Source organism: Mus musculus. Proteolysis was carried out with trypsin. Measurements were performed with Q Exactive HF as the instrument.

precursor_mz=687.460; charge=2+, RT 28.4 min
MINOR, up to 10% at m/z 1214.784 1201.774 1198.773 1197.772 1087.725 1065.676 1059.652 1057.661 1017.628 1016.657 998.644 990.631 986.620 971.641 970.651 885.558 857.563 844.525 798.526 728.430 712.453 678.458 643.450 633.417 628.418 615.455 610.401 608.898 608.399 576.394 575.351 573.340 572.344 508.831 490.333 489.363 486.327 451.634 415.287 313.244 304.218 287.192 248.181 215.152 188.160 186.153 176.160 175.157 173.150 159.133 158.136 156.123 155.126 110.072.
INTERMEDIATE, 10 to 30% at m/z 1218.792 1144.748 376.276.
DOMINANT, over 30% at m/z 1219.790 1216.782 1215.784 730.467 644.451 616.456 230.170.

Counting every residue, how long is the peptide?
7 residues.

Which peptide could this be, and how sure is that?
* (+229.16)-GK(+229.16)PGSIK(+229.16) - 99%

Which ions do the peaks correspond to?
y1 376.276 | y2 489.363 | y3 576.394 | y4 633.417 | y5 730.467 | y6 1087.725 | b1 287.192 | b2 644.451 | b4 798.526 | b5 885.558 | b6 998.644 | y5-H2O 712.453 | a2 616.456 | a5 857.563 | a6 970.651 | precursor-H2O++ 678.458 | intact tag 230.170

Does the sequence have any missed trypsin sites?
No.

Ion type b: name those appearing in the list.
b1, b2, b4, b5 and b6.

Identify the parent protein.
Purkinje cell protein 4-like protein 1 (Pcp4l1, Q6W8Q3), residues 22 to 28.

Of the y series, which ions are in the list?
y1, y2, y3, y4, y5 and y6.